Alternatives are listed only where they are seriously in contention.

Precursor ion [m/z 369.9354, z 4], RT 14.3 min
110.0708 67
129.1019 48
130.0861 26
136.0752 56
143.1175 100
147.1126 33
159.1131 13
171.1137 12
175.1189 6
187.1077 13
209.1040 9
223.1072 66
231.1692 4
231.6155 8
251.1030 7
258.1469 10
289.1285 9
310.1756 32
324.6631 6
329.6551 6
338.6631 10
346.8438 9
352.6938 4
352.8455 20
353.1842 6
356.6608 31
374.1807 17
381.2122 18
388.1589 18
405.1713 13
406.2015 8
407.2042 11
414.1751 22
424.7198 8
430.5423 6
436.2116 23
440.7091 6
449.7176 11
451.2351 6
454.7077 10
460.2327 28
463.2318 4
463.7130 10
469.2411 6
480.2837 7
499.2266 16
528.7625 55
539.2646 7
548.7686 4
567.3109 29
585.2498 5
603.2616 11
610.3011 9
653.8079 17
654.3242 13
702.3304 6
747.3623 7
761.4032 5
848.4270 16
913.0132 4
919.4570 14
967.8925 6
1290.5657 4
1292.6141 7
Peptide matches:
1. AVSYHASGHSVAYK: 99%
Modifications: none
Elemental formula: C66H97N19O20
Calculated monoisotopic mass: 1475.7157 Da
Precursor mass error: -2.2 ppm
Matched intensity: 75%
Bonds covered: 13 of 13
Protein match: Claudin-18 (CLDN18, P56856)
Taxon: Homo sapiens
Fragment matches: 110.0708 is H immonium | 129.1019 is y1-H2O | 130.0861 is y1-NH3 | 136.0752 is Y immonium | 143.1175 is a2 | 147.1126 is y1 | 159.1131 is int. VS-CO | 171.1137 is b2 | 187.1077 is int. VS | 209.1040 is int. HA | 223.1072 is int. SY-CO | 251.1030 is int. SY | 258.1469 is b3 | 310.1756 is y2 | 352.6938 is y6++ | 352.8455 is y10+++ | 381.2122 is y3 | 388.1589 is int. SYH | 407.2042 is y11+++ | 424.7198 is y8++ | 436.2116 is y12+++ | 451.2351 is y9-H2O++ | 460.2327 is y9++ | 469.2411 is y13+++ | 480.2837 is y4 | 499.2266 is b10++ | 528.7625 is y10++ | 548.7686 is b11++ | 567.3109 is y5 | 610.3011 is y11++ | 653.8079 is y12++ | 761.4032 is y7 | 848.4270 is y8 | 919.4570 is y9

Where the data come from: Organism(s): Homo sapiens. The sample was digested using trypsin. Precursors were fragmented using HCD.